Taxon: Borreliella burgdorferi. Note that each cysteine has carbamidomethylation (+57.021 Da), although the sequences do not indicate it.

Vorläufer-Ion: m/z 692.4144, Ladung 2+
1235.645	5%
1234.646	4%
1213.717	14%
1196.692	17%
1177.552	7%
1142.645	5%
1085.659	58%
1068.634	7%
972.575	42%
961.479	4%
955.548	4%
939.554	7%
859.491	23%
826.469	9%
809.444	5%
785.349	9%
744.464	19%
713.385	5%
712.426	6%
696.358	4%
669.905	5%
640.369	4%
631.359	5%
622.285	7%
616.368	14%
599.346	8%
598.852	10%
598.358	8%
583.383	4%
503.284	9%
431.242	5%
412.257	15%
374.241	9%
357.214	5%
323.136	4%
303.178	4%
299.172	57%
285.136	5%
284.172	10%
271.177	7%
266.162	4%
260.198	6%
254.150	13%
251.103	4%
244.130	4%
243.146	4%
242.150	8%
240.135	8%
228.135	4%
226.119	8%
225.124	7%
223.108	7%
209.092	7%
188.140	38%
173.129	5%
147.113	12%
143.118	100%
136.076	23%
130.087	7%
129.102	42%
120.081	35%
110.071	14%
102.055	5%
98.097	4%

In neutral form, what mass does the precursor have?
Multiplying (m/z − 1.00728) by 2 gives a neutral mass of 1382.814 Da.

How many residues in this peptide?
11 residues.

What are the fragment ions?
147.113 y1 +K; 260.198 y2 +L; 744.464 y6; 859.491 y7 +N(+0.98); 972.575 y8 +I; 1085.659 y9 +L; 299.172 b2 +(+42.01)-QK; 412.257 b3 +L; 640.369 b5 +IN(+0.98); 129.102 y1-H2O; 130.087 y1-NH3; 955.548 y8-NH3; 1068.634 y9-NH3; 271.177 a2; 102.055 Imm-E

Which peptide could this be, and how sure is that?
(+42.01)-QKLIN(+0.98)ENKILK
Confidence: 99%

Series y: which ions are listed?
y1, y2, y6, y7, y8 and y9.

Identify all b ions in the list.
b2, b3 and b5.

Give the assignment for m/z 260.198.
The ion at m/z 260.198 is y2, corresponding to the last 2 residues (LK), charge 1+.

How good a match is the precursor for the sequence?
Computed m/z 692.4139, giving +0.7 ppm error.